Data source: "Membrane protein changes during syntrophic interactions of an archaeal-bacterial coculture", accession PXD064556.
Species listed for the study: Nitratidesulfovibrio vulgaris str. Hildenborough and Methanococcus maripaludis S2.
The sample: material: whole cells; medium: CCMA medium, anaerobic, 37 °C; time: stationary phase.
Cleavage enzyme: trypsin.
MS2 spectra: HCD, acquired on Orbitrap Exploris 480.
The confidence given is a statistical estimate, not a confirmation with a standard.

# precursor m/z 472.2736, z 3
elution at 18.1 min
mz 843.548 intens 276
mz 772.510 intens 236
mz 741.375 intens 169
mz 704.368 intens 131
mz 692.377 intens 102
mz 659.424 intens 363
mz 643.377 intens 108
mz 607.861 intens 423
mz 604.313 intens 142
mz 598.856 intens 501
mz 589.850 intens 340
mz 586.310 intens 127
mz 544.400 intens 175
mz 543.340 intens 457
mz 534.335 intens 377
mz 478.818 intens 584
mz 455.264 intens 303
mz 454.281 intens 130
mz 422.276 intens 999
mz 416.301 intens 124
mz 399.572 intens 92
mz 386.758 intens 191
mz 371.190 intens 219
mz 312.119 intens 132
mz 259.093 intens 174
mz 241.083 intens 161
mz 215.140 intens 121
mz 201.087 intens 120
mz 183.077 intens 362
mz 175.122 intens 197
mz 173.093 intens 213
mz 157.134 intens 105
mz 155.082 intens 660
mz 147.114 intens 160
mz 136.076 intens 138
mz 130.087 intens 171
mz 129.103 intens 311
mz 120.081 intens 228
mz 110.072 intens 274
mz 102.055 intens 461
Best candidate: EAEEIALDKLRK - 99%
Chemical formula: C61H107N17O21 | Theoretical neutral mass: 1413.7827 Da | Precursor error: +11.5 ppm | Share of listed intensity explained: 67% | Bonds covered: 10 of 11 | From protein: Oligopeptide/dipeptide ABC transporter, ATP-binding protein (DVU_0166, Q72FP7) | Residues: 127-138 | Precursor neutral mass: 1413.799 Da
Labelled peaks: 102.055 is a1, 129.103 is y1-H2O, 130.087 is y1-NH3, 147.114 is y1, 173.093 is a2, 183.077 is b2-H2O, 201.087 is b2, 241.083 is EE-H2O internal, 259.093 is EE internal, 312.119 is b3-H2O, 386.758 is y6 2+, 416.301 is y3, 422.276 is y7 2+, 478.818 is y8 2+, 534.335 is y9-H2O 2+, 543.340 is y9 2+, 544.400 is y4, 598.856 is y10-H2O 2+, 607.861 is y10 2+, 643.377 is y11 2+, 659.424 is y5, 772.510 is y6, 843.548 is y7